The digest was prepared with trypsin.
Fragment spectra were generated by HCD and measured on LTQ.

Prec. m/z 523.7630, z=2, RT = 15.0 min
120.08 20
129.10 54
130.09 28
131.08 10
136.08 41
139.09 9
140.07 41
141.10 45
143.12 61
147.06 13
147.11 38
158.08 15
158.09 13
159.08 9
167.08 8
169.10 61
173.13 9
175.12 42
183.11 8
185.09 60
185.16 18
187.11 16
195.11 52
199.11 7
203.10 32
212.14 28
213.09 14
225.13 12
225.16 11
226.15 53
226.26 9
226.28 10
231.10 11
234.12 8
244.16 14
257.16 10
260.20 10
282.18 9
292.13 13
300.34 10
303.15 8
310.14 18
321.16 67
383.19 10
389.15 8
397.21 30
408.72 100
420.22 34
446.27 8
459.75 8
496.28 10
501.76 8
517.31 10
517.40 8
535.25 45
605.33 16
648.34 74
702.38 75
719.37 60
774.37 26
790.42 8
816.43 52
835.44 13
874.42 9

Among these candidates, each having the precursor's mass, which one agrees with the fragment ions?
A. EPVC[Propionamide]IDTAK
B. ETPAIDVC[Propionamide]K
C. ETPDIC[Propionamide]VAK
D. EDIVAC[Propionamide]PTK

ETPAIDVC[Propionamide]K (B).

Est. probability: 90%
Annotated peaks: 129.10 -> y1-H2O | 130.09 -> y1-NH3 | 147.11 -> y1 | 203.10 -> a2 | 213.09 -> b2-H2O | 231.10 -> b2 | 282.18 -> internal PAI | 303.15 -> y2-H2O | 310.14 -> b3-H2O | 321.16 -> y2 | 389.15 -> internal DVC[Propionamide] | 397.21 -> internal PAID | 408.72 -> y7++ | 420.22 -> y3 | 496.28 -> internal PAIDV | 535.25 -> y4 | 648.34 -> y5 | 719.37 -> y6 | 816.43 -> y7